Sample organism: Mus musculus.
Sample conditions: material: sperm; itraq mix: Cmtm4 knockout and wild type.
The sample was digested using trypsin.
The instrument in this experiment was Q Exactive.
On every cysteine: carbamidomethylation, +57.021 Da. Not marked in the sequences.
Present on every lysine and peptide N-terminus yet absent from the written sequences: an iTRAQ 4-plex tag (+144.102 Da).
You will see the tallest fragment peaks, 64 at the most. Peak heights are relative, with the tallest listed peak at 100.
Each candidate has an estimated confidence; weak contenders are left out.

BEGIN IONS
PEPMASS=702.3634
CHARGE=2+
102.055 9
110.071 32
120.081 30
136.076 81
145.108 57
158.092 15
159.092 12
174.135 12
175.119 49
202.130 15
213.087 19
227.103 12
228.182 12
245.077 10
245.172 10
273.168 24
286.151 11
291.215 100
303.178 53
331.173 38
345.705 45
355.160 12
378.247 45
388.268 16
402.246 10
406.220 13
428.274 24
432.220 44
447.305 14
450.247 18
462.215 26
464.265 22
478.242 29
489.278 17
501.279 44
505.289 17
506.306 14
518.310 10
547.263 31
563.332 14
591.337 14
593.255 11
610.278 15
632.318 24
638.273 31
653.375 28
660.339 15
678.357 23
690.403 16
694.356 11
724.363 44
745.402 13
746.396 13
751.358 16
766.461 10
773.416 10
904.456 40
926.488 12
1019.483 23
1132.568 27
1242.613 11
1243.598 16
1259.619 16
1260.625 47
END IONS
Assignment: GEFCLFQSK (99%)
Formula: C58[13C]6H98N14[15N]2O17S | Monoisotopic mass: 1402.7159 Da | Mass error: -2.6 ppm | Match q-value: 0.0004 | Source protein: Lactotransferrin (Ltf, P08071) | Position in protein: 645-653 | Organism: Mus musculus | Neutral mass: 1402.712 Da | Termini: one end was not made by the enzyme | Order taken from the database: none
Annotated peaks: y1+ (291.215), tag ion (145.108), a2+ (303.178), y2+ (378.247), b2+ (331.173), b4+ (638.273), imm F (120.081), b3+ (478.242), y4+ (653.375), a3+ (450.247), y3-NH3+ (489.278), b5+ (751.358), a4+ (610.278), b1+ (202.130), y3+ (506.306), y6+ (926.488), a1+ (174.135), y5+ (766.461), imm E (102.055)